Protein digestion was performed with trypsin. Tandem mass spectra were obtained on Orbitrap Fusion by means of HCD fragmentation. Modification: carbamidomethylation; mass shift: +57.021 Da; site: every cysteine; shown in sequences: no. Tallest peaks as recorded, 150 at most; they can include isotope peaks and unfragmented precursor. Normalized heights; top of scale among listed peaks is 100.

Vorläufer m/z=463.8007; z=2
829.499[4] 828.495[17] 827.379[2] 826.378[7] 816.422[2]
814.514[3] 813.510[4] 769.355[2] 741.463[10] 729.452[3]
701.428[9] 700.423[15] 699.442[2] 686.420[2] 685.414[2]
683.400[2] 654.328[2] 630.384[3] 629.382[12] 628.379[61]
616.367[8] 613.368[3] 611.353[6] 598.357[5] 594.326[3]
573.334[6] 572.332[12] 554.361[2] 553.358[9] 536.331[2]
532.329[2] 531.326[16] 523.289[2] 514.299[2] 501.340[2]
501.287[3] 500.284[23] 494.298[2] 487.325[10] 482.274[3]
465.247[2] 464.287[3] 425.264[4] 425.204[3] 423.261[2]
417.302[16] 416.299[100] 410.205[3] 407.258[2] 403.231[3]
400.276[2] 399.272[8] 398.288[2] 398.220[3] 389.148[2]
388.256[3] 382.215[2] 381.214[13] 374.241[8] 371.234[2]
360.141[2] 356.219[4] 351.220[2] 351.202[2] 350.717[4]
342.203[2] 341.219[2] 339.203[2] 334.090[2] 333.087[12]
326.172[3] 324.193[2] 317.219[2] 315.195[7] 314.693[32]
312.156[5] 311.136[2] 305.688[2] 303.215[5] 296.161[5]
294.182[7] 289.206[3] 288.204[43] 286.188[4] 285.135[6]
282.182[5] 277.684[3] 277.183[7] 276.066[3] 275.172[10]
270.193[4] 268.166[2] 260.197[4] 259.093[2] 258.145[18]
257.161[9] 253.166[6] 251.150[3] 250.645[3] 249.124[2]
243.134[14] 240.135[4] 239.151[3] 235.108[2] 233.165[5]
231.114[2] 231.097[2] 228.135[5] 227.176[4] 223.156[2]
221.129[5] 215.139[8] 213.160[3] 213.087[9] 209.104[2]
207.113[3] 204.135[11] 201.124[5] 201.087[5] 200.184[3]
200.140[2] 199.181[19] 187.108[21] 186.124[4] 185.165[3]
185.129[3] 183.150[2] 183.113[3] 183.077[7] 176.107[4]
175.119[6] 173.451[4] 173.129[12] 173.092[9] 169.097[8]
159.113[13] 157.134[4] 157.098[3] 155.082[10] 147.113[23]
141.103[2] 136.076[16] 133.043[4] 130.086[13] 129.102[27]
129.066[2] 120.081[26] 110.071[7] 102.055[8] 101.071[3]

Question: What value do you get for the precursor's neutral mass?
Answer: Evaluating 2 × (m/z − 1.00728) gives 925.587 Da.

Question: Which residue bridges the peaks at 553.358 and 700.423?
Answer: The residue mass of phenylalanine (F) is 147.068, which matches the gap of 147.065.

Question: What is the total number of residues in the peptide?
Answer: Its length is 7 residues.

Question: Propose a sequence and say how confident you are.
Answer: IIFHLRK
Confidence: 90%
Alternative assignments: IIFHIRK [10%]

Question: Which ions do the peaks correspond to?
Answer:
ion	m/z
y3	416.299
y1-H2O	129.102
immonium F	120.081
y1	147.113
a2	199.181
y3 iso1	417.302
y5	700.423
y1-NH3	130.086
y4	553.358
y5 iso1	701.428
y3-NH3	399.272
b3	374.241
y4++	277.183
immonium H	110.071
y2	303.215
y5++	350.717
b2	227.176
y2-NH3	286.188
y6	813.510
y4++ iso1	277.684
internal IFH	398.220
y6 iso1	814.514
a2 iso1	200.184
y4 iso1	554.361
y5++ iso1	351.220
y6++	407.258
y3-H2O	398.288
y4-NH3	536.331
y3-NH3 iso1	400.276
y5-NH3++	342.203
y5-NH3	683.400

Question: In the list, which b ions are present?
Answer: b2 and b3.